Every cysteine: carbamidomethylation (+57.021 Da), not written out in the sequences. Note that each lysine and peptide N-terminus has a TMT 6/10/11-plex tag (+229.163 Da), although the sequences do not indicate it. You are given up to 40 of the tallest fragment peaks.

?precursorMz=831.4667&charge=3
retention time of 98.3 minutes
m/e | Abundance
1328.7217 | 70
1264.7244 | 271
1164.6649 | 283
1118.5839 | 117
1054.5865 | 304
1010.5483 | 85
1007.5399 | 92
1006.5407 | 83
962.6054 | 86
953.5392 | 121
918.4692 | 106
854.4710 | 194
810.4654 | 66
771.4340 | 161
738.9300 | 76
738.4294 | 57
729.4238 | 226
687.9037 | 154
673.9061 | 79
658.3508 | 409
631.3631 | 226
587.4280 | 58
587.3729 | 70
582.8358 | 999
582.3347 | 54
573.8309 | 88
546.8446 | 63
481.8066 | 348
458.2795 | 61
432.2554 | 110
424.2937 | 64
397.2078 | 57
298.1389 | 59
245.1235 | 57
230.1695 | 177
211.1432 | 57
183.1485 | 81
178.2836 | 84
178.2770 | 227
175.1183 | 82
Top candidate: KLFDSDPITVM(+15.99)IPEAVSR
Conf.: firm
Elemental formula: C106[13C]8H188N24[15N]2O33S
Error: +0.8 ppm
Intensity explained: 84%
Observed mass: 2491.378 Da
Cleavage: one end was not made by the enzyme
Order taken from the database: L2-F3, S5-D6, P13-E14, A15-S17
Peak labels:
b6 2+: 582.8358
y6: 658.3508
b4 2+: 481.8066
y10-CH4SO: 1054.5865
b6: 1164.6649
y12-CH4SO: 1264.7244
b7 2+: 631.3631
b9-H2O 2+: 729.4238
y8-CH4SO: 854.4710
whole tag: 230.1695
y7: 771.4340
b8 2+: 687.9037
y9-CH4SO: 953.5392
y10: 1118.5839
y4: 432.2554
y8: 918.4692
b6-H2O 2+: 573.8309
b4: 962.6054
y1: 175.1183
int. PI-CO: 183.1485
b9 2+ isotope: 738.9300
y12: 1328.7217
b3 2+: 424.2937
int. PEA: 298.1389
b1: 587.4280
int. PEAV: 397.2078
int. PI: 211.1432
y2-NH3: 245.1235
b9 2+: 738.4294

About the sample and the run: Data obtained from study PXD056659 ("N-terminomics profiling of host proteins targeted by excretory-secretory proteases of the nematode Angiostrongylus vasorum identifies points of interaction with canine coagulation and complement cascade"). The study's record names Canis lupus familiaris and Angiostrongylus vasorum. Sample details: material: serum; health: healthy; tmt channels: Angiostrongylus vasorum ESP-treated and PBS control, 5 dogs each; extract: post-polymer N-terminal peptides (TAILS). The digesting enzyme was trypsin. Instrument = Orbitrap Fusion Lumos; fragmentation = HCD.